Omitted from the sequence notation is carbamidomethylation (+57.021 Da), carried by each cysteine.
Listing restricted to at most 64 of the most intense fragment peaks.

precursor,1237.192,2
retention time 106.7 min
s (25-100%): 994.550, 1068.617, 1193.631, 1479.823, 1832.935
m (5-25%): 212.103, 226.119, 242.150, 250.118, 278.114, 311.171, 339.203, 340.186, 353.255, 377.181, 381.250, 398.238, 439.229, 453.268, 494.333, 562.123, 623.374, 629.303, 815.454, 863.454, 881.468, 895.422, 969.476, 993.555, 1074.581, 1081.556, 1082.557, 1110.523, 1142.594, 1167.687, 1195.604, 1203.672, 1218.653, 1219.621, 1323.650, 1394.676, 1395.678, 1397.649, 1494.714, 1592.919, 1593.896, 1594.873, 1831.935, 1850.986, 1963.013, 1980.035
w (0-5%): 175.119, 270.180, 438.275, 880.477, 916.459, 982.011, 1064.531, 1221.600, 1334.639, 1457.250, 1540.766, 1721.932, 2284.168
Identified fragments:
175.119: y1
226.119: internal PQ
242.150: internal LGA
339.203: internal IPQ
340.186: internal EIP
353.255: a4
381.250: b4
453.268: internal PLLE
494.333: b5
623.374: b6
863.454: b8-H2O
881.468: b8
982.011: y19-NH3^2
994.550: b9
1068.617: y11
1074.581: b10-NH3
1167.687: y12
1479.823: y15
1592.919: y16
1721.932: y17
1850.986: y18
1963.013: y19-NH3
1980.035: y19
Proposed sequence: LGPLLEQ[Deamidated]EIPQSVPGVQTLLGAGR, 0.75; or LGPLLEQEIPQSVPGVQTLLGAGR selected as M+1, 0.15
Either deamidation, or the instrument picked a heavier isotope.
Protein match: PH-interacting protein (PHIP, Q8WWQ0) | Residues: 82-105 | Organism: Homo sapiens | Observed mass: 2472.369 Da

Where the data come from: Species sampled: Homo sapiens. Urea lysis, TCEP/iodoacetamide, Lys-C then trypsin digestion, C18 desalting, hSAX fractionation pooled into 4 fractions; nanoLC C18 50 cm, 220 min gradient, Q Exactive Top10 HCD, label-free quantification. The sample: strain: NB4; material: cells; medium: RPMI-1640; method: label-free nanoLC-MS/MS, Q Exactive, Top10 HCD. The proteins were cleaved with trypsin. Dissociation method: HCD.